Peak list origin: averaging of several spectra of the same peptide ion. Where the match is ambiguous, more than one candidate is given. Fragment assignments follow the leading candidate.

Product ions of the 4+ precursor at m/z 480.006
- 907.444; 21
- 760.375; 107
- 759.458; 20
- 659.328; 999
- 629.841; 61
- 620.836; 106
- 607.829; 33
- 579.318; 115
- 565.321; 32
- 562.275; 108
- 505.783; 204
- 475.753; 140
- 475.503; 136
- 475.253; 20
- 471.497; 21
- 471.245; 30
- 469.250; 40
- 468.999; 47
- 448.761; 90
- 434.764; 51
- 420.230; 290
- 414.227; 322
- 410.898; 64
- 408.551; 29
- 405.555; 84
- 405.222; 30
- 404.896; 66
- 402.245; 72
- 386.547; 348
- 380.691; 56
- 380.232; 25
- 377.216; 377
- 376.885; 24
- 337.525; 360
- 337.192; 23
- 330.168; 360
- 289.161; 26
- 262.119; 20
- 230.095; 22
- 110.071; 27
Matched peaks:
289.161  y(2) +NR
402.245  y(3) +L
562.275  y(4) +C[Carbamidomethyl]
659.328  y(5) +P
330.168  y(5)^2
760.375  y(6) +T
380.691  y(6)^2
907.444  y(7) +F
759.458  b(4)
380.232  b(4)^2
448.761  b(5)^2 +H
505.783  b(6)^2 +N
337.525  b(6)^3
579.318  b(7)^2 +F
386.547  b(7)^3
629.841  b(8)^2 +T
420.230  b(8)^3
620.836  b(8)-H2O^2
475.503  parent-H2O^4
475.753  parent-NH3^4
262.119  int(NF)
110.071  immonium H
Assignment: [iTRAQ4plex]-DK[iTRAQ4plex]NIHNFTPC[Carbamidomethyl]LNR
Posterior probability: 0.99
Theoretical neutral mass: 1915.9930 Da; Intensity explained: 74%; Protein: High molecular weight rhoptry protein 3 (RhopH3, Q8I395); Protein positions: 90-102; Stretches of unproven order: D1-I4, N12-R13

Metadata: The origin of the sample is Plasmodium falciparum. MS/MS fragmentation: HCD.